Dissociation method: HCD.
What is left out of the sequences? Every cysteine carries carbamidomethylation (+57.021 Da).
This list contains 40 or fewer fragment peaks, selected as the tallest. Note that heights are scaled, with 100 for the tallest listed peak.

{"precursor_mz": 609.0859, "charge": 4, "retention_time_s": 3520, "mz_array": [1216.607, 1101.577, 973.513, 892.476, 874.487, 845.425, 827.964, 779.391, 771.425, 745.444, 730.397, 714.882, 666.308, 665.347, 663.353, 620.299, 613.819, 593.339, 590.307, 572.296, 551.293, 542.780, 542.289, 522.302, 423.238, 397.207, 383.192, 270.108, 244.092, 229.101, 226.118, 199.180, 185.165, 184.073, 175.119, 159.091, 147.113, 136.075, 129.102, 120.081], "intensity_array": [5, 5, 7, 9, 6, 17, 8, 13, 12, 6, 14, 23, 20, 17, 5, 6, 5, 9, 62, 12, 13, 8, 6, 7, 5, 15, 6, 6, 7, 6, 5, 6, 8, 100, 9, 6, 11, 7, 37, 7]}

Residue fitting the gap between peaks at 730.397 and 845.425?
Delta = 115.028; match: aspartate (D) (residue mass 115.027).

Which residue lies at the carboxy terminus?
Arginine (R).

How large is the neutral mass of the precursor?
Using (m/z − 1.00728) × 4, the mass is 2432.314 Da.

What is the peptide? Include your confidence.
PGLEPGDIIIVLDQKDHAVFTR (almost certain)

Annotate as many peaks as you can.
| m/z | ion |
|---|---|
| 120.081 | immonium F |
| 175.119 | y1+ |
| 244.092 | internal DQ |
| 270.108 | internal PGD |
| 383.192 | internal PGDI |
| 397.207 | b4+ |
| 423.238 | y3+ |
| 522.302 | y4+ |
| 542.289 | y9-H2O++ |
| 542.780 | y9-NH3++ |
| 593.339 | y5+ |
| 665.347 | y11++ |
| 666.308 | b7+ |
| 714.882 | y12++ |
| 730.397 | y6+ |
| 771.425 | y13++ |
| 779.391 | b8+ |
| 827.964 | y14++ |
| 845.425 | y7+ |
| 892.476 | b9+ |
| 973.513 | y8+ |
| 1101.577 | y9+ |
| 1216.607 | y10+ |

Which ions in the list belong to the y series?
y1, y3, y4, y5, y6, y7, y8, y9, y10, y11, y12, y13 and y14.

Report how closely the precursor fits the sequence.
Calculated m/z 609.0839 implies an error of +3.3 ppm.

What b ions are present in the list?
b4, b7, b8 and b9.

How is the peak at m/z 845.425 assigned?
Identity of m/z 845.425: y7+ - the last 7 residues (DHAVFTR), charge 1+.